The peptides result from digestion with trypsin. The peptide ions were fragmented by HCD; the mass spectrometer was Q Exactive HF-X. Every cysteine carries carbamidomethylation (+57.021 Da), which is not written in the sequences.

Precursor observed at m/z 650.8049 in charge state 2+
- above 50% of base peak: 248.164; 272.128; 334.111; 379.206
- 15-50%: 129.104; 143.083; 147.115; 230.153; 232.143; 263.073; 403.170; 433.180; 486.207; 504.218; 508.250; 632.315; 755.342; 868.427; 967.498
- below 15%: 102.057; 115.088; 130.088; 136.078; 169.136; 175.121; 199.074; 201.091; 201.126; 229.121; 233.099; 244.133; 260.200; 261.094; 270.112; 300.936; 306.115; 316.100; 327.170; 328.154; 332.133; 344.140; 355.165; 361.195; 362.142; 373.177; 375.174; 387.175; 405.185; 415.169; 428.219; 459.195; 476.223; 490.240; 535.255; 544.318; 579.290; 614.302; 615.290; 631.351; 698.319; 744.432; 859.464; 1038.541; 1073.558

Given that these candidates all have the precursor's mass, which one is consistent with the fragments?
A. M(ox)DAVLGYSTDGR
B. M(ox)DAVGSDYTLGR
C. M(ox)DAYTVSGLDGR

A, M(ox)DAVLGYSTDGR.

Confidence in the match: 0.99
Explained peaks: 175.121 = y1 +R, 232.143 = y2 +G, 535.255 = y5 +STD, 698.319 = y6 +Y, 755.342 = y7 +G, 868.427 = y8 +L, 967.498 = y9 +V, 1038.541 = y10 +A, 263.073 = b2 +M(ox)D, 334.111 = b3 +A, 433.180 = b4 +V, 199.074 = b2-CH4SO, 270.112 = b3-CH4SO, 316.100 = b3-H2O, 415.169 = b4-H2O, 306.115 = a3, 405.185 = a4, 136.078 = Imm-Y